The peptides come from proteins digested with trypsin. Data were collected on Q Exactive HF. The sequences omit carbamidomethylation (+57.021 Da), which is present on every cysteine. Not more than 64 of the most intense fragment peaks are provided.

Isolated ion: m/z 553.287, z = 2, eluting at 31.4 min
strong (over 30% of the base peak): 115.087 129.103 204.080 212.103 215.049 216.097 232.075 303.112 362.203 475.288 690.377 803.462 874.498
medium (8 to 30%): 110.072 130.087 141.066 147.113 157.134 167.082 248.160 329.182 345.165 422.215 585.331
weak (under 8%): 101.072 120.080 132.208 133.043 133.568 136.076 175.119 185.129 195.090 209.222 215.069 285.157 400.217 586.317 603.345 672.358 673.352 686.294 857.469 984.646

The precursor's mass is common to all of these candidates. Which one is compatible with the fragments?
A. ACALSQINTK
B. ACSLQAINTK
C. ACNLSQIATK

It is A, ACALSQINTK. Per candidate, the matched b and y ions number 10 for A, 6 for B and 4 for C.

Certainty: 0.99
Matched peaks: 101.072 immonium Q, 129.103 y1-H2O+, 130.087 y1-NH3+, 133.043 immonium C(cam), 147.113 y1+, 157.134 internal AL-CO, 185.129 internal AL, 204.080 a2+, 216.097 internal SQ, 232.075 b2+, 248.160 y2+, 303.112 b3+, 329.182 internal LSQ, 362.203 y3+, 400.217 internal ALSQ, 475.288 y4+, 585.331 y5-H2O+, 586.317 y5-NH3+, 603.345 y5+, 673.352 y6-NH3+, 690.377 y6+, 803.462 y7+, 857.469 y8-NH3+, 874.498 y8+